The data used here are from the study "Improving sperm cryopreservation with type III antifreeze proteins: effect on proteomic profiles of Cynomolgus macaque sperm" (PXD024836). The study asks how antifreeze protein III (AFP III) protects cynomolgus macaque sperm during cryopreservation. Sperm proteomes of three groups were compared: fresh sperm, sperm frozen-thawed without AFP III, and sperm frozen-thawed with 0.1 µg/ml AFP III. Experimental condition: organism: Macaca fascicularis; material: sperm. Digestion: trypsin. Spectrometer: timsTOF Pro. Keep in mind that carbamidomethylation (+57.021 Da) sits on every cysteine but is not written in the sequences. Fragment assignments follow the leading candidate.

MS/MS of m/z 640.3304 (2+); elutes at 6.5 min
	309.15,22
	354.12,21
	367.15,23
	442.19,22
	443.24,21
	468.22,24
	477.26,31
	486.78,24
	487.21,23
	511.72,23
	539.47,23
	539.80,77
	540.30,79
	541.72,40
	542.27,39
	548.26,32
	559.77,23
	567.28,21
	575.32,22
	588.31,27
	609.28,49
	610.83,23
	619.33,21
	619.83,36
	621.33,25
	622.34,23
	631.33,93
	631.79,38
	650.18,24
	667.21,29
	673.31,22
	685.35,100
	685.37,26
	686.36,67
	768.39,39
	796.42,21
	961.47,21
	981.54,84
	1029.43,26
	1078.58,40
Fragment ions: y5 at 477.26 | y7 at 631.33 | y8 at 768.39 | y11^2+ at 542.27 | b10 at 961.47 | b12^2+ at 567.28
Ranking:
  PVDSLHPGSATAK, 0.99
Modifications: none
Monoisotopic mass: 1278.6568 Da
Precursor mass error: -8.3 ppm
Intensity explained: 17%
Cleavages seen: 6 of 12
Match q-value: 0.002
Order taken from the database: P1-V2, D3-L5, P7-G8, S9-A10, T11-A12